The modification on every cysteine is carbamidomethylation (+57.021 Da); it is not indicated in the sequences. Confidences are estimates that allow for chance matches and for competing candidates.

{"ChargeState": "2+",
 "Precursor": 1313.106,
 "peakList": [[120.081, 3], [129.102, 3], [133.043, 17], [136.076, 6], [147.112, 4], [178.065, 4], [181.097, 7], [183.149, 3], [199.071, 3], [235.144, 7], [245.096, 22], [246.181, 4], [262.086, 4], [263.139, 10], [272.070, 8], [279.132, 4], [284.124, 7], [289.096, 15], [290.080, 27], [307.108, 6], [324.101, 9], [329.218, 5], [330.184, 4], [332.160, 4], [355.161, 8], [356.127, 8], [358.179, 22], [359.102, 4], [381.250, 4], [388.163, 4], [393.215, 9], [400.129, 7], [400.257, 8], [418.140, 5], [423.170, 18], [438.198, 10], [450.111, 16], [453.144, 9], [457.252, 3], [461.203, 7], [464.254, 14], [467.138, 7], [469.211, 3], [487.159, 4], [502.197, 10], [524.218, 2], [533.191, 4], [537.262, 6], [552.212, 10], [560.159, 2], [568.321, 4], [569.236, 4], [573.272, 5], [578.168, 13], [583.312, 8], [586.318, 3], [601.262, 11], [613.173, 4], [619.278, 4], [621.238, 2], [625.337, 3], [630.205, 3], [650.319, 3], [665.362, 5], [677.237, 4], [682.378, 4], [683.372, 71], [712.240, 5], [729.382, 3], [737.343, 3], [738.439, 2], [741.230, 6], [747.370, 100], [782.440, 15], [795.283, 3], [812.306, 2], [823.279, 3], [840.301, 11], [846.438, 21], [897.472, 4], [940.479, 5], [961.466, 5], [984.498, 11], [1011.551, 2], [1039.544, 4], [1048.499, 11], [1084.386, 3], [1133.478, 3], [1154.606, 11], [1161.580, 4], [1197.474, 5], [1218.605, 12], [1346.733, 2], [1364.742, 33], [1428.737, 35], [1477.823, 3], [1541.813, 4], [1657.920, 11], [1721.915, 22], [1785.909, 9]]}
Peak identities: 129.102 = y1-H2O; 133.043 = imm C(cam); 136.076 = imm Y; 147.112 = y1; 235.144 = a2; 246.181 = y2; 263.139 = b2; 284.124 = internal PGE; 329.218 = y3-CH4SO; 355.161 = internal PGEA; 358.179 = internal PM[+15.9949]L; 381.250 = internal LPLG; 393.215 = y3; 400.129 = internal ECQ-H2O; 400.257 = y4-CH4SO; 418.140 = internal ECQ; 423.170 = b3; 450.111 = internal CEC; 453.144 = internal YCE; 464.254 = y4; 502.197 = internal PGEAM[+15.9949]; 524.218 = a4; 552.212 = b4; 578.168 = internal CECQ; 583.312 = internal PLGLSD; 586.318 = y6-CH4SO; 601.262 = internal PGEAM[+15.9949]V; 613.173 = internal YCEC; 625.337 = internal PM[+15.9949]LPLG; 650.319 = y6; 683.372 = y7-CH4SO; 712.240 = b5; 747.370 = y7; 782.440 = y8-CH4SO; 812.306 = a6; 823.279 = b6-NH3; 840.301 = b6; 846.438 = y8; 897.472 = y9-CH4SO; 961.466 = y9; 984.498 = y10-CH4SO; 1048.499 = y10; 1084.386 = b8; 1133.478 = b9-CH4SO; 1154.606 = y12-CH4SO; 1161.580 = y11; 1197.474 = b9; 1218.605 = y12; 1364.742 = y14-CH4SO; 1428.737 = y14; 1477.823 = y15-CH4SO; 1541.813 = y15; 1721.915 = y17-CH4SO; 1785.909 = y17
Hits:
* VYCECQPM[+15.9949]LPLGLSDVPGEAM[+15.9949]VK (secure, 99%)
Modified residues: oxidation on M8 and oxidation on M21
Chemical formula: C112H181N27O37S4
Monoisotopic mass: 2624.1995 Da
Observed mass: 2624.197 Da

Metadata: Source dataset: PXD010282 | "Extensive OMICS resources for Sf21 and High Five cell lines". The study's record names Spodoptera frugiperda and Trichoplusia ni. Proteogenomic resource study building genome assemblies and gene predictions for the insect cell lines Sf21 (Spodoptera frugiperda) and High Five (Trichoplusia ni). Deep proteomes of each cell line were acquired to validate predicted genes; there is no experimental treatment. Recorded for this sample: strain: Sf21; material: cells; extract: tryptic peptides, high pH reversed-phase prefractionated; method: MaxQuant Andromeda peak list, HCD FTMS. The protease used was trypsin. Where isotope peaks gave a fragment's charge, it was converted to its singly charged m/z.